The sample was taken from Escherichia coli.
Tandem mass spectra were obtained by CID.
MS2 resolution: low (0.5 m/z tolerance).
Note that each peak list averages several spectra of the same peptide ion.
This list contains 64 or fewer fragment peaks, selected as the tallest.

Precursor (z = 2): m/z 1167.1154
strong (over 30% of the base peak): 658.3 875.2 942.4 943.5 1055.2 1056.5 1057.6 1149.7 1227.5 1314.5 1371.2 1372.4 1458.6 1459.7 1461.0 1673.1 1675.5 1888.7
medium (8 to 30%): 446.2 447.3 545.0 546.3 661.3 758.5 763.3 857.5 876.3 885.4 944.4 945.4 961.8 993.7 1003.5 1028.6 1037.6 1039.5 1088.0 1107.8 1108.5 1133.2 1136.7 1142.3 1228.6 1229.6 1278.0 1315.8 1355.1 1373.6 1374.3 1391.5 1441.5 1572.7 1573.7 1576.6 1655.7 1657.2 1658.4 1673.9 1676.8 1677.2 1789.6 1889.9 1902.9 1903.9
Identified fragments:
446.2,y4
545.0,y5
658.3,y6
661.3,b6
875.2,b8
876.3,b8 iso1
885.4,y8
942.4,y9
943.5,y9 iso1
1055.2,y10
1227.5,y12
1228.6,y12 iso1
1314.5,y13
1391.5,b14
1441.5,y15-NH3
1458.6,y15
1459.7,y15 iso1
1576.6,b16
1655.7,y17-NH3
1675.5,b17
1902.9,y19
Sequences that fit:
- GYPITETLSGSGDLGQVLVDAIK: 0.99
Elemental formula: C103H169N25O36
Calculated mass: 2332.2162 Da